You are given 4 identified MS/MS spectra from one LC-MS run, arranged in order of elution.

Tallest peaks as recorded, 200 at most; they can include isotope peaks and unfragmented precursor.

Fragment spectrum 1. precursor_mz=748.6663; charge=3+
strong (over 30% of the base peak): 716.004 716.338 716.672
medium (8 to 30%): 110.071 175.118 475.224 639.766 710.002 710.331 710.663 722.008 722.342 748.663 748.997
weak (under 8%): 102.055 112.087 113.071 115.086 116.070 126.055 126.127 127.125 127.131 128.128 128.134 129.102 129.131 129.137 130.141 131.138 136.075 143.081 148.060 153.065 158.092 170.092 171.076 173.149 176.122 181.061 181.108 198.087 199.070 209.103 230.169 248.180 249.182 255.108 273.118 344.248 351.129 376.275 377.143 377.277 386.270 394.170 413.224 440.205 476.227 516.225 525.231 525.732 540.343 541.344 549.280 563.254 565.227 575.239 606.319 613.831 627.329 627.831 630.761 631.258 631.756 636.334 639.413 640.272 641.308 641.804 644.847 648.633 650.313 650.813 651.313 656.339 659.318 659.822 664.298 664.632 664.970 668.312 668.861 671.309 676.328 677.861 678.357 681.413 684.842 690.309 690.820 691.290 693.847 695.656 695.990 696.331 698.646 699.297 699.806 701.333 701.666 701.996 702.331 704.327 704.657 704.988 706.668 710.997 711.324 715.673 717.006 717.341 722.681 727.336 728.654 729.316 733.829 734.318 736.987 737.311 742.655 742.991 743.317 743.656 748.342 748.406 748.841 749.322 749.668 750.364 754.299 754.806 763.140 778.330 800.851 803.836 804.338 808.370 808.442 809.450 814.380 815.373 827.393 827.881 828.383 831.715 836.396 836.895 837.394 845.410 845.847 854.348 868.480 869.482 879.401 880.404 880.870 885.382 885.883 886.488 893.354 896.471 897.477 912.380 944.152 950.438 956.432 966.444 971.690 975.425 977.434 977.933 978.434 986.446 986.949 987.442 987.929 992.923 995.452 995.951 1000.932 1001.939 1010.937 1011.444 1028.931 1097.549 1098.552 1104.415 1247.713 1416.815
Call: (tmt)-RAT(ph)VNDNDRDTSDGGADR
Reliability: 99%
Precursor mass error: +0.2 ppm
Marked peaks: prec-H3PO4³⁺ M+1 716.34; prec-H3PO4³⁺ 716.00; prec-H3PO4³⁺ M+2 716.67; prec³⁺ 748.66; y1 175.12; prec³⁺ M+1 749.00; y5 475.22; y12²⁺ 639.77; y10²⁺ 525.23; b13-H3PO4²⁺ 836.40; b17-H3PO4²⁺ 986.45; prec-NH3³⁺ 742.99; reporter 127.13; reporter 126.13; prec-H3PO4³⁺ M+3 717.01; b13-H3PO4²⁺ M+1 836.90; b17-H3PO4²⁺ M+1 986.95; y15²⁺ 803.84; reporter 127.13; b3-H3PO4 540.34; b10-H3PO4²⁺ 684.84; y10²⁺ M+1 525.73; y8 778.33; b6-H3PO4 868.48; y15²⁺ M+1 804.34; y12²⁺ M+1 640.27; prec-H2O³⁺ 742.66; imm R-NH3 112.09; reporter 128.13; b13-H3PO4²⁺ M+2 837.39; y12-H2O²⁺ 630.76; reporter 129.13; reporter 128.13; reporter 130.14; b1 386.27; b8-H3PO4 1097.55; y5 M+1 476.23; reporter 129.14; y17-H3PO4²⁺ 880.87; reporter 131.14; b13²⁺ M+1 885.88; cleaved tag 230.17; y12-H2O²⁺ M+1 631.26; b6-H3PO4 M+1 869.48; b17-H3PO4²⁺ M+2 987.44; b13²⁺ 885.38; y1-NH3 158.09; b10²⁺ 733.83; y2-NH3 273.12; b9-H3PO4²⁺ M+1 627.83; y9 893.35; b9-H3PO4²⁺ 627.33; y14²⁺ M+1 754.81; y1 M+1 176.12; b8-H3PO4 M+1 1098.55; y14²⁺ 754.30; y10-H2O²⁺ 516.23; b4-H3PO4 639.41; b8-H3PO4²⁺ 549.28; b3-H3PO4 M+1 541.34; y12-H2O²⁺ M+2 631.76

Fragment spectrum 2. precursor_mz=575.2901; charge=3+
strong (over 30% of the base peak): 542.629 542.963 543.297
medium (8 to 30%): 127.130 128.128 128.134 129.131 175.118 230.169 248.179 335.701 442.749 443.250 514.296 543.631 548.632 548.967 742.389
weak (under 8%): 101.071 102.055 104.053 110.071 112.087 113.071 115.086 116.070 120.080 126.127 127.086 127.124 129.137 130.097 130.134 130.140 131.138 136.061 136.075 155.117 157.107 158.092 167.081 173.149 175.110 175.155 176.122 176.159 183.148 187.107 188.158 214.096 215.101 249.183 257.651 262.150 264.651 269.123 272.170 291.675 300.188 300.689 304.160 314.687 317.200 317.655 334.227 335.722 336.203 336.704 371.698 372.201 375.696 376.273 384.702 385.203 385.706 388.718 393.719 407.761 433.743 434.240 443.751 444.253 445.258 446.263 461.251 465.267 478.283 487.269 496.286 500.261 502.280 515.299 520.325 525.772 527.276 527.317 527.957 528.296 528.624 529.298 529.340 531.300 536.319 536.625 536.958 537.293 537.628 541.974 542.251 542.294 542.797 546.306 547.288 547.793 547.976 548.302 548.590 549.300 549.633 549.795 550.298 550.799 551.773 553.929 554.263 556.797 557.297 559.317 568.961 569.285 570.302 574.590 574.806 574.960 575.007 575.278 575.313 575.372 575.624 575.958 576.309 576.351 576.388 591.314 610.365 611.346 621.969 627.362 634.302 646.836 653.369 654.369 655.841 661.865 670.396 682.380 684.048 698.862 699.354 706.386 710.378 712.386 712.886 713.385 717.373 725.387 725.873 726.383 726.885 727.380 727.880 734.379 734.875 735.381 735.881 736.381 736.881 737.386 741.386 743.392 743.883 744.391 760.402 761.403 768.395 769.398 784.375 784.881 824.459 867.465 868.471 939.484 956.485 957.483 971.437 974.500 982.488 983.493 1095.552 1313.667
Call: (tmt)-SQT(ph)VDVDRPLER
Reliability: 98%
Precursor mass error: -1.2 ppm
Marked peaks: prec-H3PO4³⁺ 542.63; prec-H3PO4³⁺ M+2 543.30; prec-H3PO4³⁺ M+1 542.96; y7²⁺ 442.75; y1 175.12; prec-H3PO4³⁺ M+3 543.63; y5²⁺ 335.70; b5-H3PO4 742.39; reporter 129.13; reporter 128.13; reporter 128.13; y7²⁺ M+1 443.25; y4 514.30; reporter 127.13; cleaved tag 230.17; reporter 127.12; b11-H3PO4²⁺ 726.38; reporter 131.14; reporter 126.13; reporter 129.14; reporter 130.14; b3-H3PO4 528.30; y5²⁺ M+1 336.20; y9²⁺ 549.80; b5-H3PO4 M+1 743.39; imm R-NH3 112.09; b11-H3PO4²⁺ M+1 726.89; b11-H3PO4²⁺ M+2 727.38; y6-NH3 768.40; b8-H3PO4²⁺ 556.80; b2 445.26; b7-H3PO4 956.49; y7²⁺ M+2 443.75; b1 317.20; y1-NH3 158.09; y8-NH3 982.49; y4 M+1 515.30; b4-H3PO4 627.36; y9²⁺ M+1 550.30; y5-NH3 653.37; b5-H3PO4 M+2 744.39; y8²⁺ 500.26; imm E 102.06; y5²⁺ M+2 336.70; imm Q 101.07; y5 670.40; b3-H3PO4 M+1 529.30; b10-H3PO4²⁺ 661.87; y7-H2O²⁺ 433.74; y8-NH3 M+1 983.49; y9²⁺ M+2 550.80; y4-H2O 496.29; b7-H3PO4 M+1 957.48; prec-H2O³⁺ 569.29; y6-NH3 M+1 769.40; y1-H2O 157.11; b8-H3PO4²⁺ M+1 557.30; y7-NH3 867.47; internal-VD 215.10; y10-H3PO4²⁺ 591.31; y6-NH3²⁺ 384.70; y7²⁺ M+3 444.25; internal-VD-CO 187.11; y5-NH3 M+1 654.37; reporter 130.13; b2 M+1 446.26; y1 M+1 176.12; y4²⁺ 257.65; y2 304.16; y7-NH3 M+1 868.47; b11-H3PO4²⁺ M+3 727.88

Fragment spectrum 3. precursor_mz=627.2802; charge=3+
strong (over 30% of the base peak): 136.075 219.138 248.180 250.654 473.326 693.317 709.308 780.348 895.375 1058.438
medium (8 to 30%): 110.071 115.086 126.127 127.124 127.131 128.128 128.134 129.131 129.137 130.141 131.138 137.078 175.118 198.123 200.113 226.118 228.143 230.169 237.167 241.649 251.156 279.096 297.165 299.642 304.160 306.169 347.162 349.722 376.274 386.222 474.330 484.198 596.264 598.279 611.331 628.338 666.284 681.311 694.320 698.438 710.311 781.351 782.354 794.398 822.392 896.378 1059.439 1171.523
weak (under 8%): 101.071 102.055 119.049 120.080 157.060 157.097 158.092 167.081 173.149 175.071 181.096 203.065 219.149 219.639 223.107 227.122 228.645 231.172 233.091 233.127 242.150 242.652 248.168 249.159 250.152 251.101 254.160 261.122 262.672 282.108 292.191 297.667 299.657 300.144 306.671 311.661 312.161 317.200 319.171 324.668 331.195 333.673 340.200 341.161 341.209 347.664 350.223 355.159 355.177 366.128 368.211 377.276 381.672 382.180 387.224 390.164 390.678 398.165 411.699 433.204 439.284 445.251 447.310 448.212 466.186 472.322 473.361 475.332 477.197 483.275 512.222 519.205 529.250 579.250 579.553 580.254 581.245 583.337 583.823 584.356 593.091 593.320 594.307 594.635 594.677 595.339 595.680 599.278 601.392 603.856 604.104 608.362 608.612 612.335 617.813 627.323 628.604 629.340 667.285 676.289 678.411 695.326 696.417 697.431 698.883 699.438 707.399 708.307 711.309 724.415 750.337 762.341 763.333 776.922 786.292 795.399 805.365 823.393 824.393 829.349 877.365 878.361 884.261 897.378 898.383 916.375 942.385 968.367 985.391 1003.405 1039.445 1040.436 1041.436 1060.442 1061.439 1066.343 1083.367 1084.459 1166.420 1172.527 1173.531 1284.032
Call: (tmt)-SS(ph)PQLYDSPYEER
Reliability: 85%
Other contenders: (tmt)-S(ph)SPQLYDSPYEER [15%]
Precursor mass error: -2.8 ppm
Marked peaks under the best match: imm Y 136.08; b4 709.31; y6 780.35; y7 895.38; y5 693.32; y8 1058.44; internal-PQ 226.12; b2-H3PO4 386.22; b5 822.39; cleaved tag 230.17; y1 175.12; y6 M+1 781.35; reporter 128.13; reporter 126.13; reporter 128.13; reporter 129.13; y2 304.16; reporter 127.13; reporter 127.12; b2 484.20; b4-H3PO4 611.33; reporter 129.14; y8 M+1 1059.44; b4 M+1 710.31; y7 M+1 896.38; y4 596.26; y5²⁺ 347.16; internal-YD 279.10; reporter 130.14; y9 1171.52; reporter 131.14; y5 M+1 694.32; a4 681.31; internal-PQ-CO 198.12; imm Y M+1 137.08; a5 794.40; y6 M+2 782.35; y9 M+1 1172.53; y3 433.20; y7-H2O 877.37; b5 M+1 823.39; y1-NH3 158.09; b5-H3PO4 724.42; imm E 102.06; y7 M+2 897.38; internal-YD-CO 251.10; internal-PY-CO 233.13; y8 M+2 1060.44; y5 M+2 695.33; b2-H3PO4 M+1 387.22; internal-DS 203.07; internal-PY 261.12; b5-NH3 805.37; a5 M+1 795.40; internal-PYE 390.16; y5²⁺ M+1 347.66; internal-YDS 366.13; imm Q 101.07; y7-H2O M+1 878.36; y5-NH3 676.29; y8-H2O 1040.44; cleaved tag M+1 231.17; b3-H3PO4 483.28; internal-QL 242.15; internal-SPYE 477.20; b1 317.20; y7 M+3 898.38; internal-PQ M+1 227.12; y6-H2O 762.34; b3 581.25; y8 M+3 1061.44; internal-DS-CO 175.07; b4-H3PO4 M+1 612.34; y6²⁺ 390.68; b2-H2O 466.19; internal-PYEE 519.21; b5 M+2 824.39; y9 M+2 1173.53; b4 M+2 711.31; y6-H2O²⁺ 381.67

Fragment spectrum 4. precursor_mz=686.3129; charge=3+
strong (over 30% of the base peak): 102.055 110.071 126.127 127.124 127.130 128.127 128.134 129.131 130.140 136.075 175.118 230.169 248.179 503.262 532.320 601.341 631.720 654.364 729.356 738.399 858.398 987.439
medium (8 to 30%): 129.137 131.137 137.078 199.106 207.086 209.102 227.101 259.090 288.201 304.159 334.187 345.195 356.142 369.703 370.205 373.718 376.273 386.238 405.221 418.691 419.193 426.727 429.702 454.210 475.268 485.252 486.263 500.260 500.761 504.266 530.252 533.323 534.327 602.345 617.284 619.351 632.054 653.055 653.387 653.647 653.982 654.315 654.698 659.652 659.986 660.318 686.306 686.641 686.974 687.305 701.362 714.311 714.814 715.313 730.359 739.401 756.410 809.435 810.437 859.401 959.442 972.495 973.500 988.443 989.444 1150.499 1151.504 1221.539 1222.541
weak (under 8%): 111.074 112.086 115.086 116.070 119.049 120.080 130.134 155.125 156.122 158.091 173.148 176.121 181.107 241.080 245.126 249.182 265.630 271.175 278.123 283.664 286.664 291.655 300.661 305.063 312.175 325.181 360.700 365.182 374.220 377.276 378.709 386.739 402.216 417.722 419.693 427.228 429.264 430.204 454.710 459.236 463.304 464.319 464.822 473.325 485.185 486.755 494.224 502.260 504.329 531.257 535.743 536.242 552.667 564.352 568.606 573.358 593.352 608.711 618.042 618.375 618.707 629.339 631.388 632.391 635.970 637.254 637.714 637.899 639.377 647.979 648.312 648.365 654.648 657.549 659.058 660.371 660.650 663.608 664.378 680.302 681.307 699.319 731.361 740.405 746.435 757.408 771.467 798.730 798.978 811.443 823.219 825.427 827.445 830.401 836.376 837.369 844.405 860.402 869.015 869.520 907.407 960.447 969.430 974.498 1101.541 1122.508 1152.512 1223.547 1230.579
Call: (tmt)-DGTPEEEYAHS(ph)PFIR
Reliability: 99%
Precursor mass error: +1.3 ppm
Marked peaks: imm Y 136.08; imm H 110.07; b3 503.26; y4 532.32; reporter 128.13; reporter 128.13; y1 175.12; reporter 127.13; b7 987.44; reporter 129.13; reporter 126.13; y6-H3PO4 738.40; reporter 127.12; b5 729.36; cleaved tag 230.17; imm E 102.06; b6 858.40; y5-H3PO4 601.34; reporter 130.14; y6-H3PO4²⁺ 369.70; y4 M+1 533.32; b7 M+1 988.44; reporter 129.14; prec-H3PO4³⁺ 653.65; y6²⁺ 418.69; y7-H3PO4 809.44; prec³⁺ M+2 686.97; y6-H3PO4 M+1 739.40; reporter 131.14; b5 M+1 730.36; prec-H3PO4³⁺ M+1 653.98; prec³⁺ 686.31; prec³⁺ M+1 686.64; b3 M+1 504.27; b9 1221.54; prec-H3PO4³⁺ M+2 654.32; internal-PE 227.10; b11-H3PO4²⁺ 714.31; y6-H3PO4²⁺ M+1 370.21; b11-H3PO4²⁺ M+1 714.81; b8 1150.50; y8-H3PO4 972.50; b6 M+1 859.40; internal-PEE 356.14; y5-H3PO4 M+1 602.35; b9 M+1 1222.54; y7-H3PO4 M+1 810.44; b1 345.20; y6²⁺ M+1 419.19; b8 M+1 1151.50; y2 288.20; internal-AH 209.10; internal-EE 259.09; a3 475.27; b7 M+2 989.44; y7-H3PO4²⁺ 405.22; imm Y M+1 137.08; y8-H3PO4 M+1 973.50; b3-H2O 485.25; a7 959.44; prec³⁺ M+3 687.31; internal-TP 199.11; y7²⁺ 454.21; a5 701.36; b11-H3PO4²⁺ M+2 715.31; y4 M+2 534.33; imm F 120.08; y9-H3PO4 1101.54; a6 830.40; y1-NH3 158.09; b9 M+2 1223.55; y5-H2O 681.31; imm R-NH3 112.09; b2 402.22; prec-H3PO4³⁺ M+3 654.65; y6-H3PO4 M+2 740.41; b6 M+2 860.40; y5 699.32; internal-PEEE 485.19; prec-H2O³⁺ 680.30; y6 836.38; a7 M+1 960.45; internal-HS(ph) 305.06; y2-NH3 271.18; internal-EE-H2O 241.08; a8 1122.51; reporter 130.13; y7 907.41; b5 M+2 731.36; y8-H3PO4 M+2 974.50; y8²⁺ M+1 536.24; b7-H2O 969.43; imm H M+1 111.07; internal-AH-CO 181.11; y8-H3PO4²⁺ 486.76; y8²⁺ 535.74; y10-H3PO4 1230.58; y1 M+1 176.12; y7²⁺ M+1 454.71; b8 M+2 1152.51; internal-PF 245.13; y6²⁺ M+2 419.69; y7-H3PO4 M+2 811.44

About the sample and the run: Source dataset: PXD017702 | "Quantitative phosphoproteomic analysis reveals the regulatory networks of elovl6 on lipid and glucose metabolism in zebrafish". organism=Danio rerio. Recorded for this sample: material: liver; extract: IMAC phosphopeptide enrichment; tmt mix: wild type and elovl6 knockout livers. The digesting enzyme was trypsin. Fragmentation was carried out by HCD, with Q Exactive Plus as the instrument.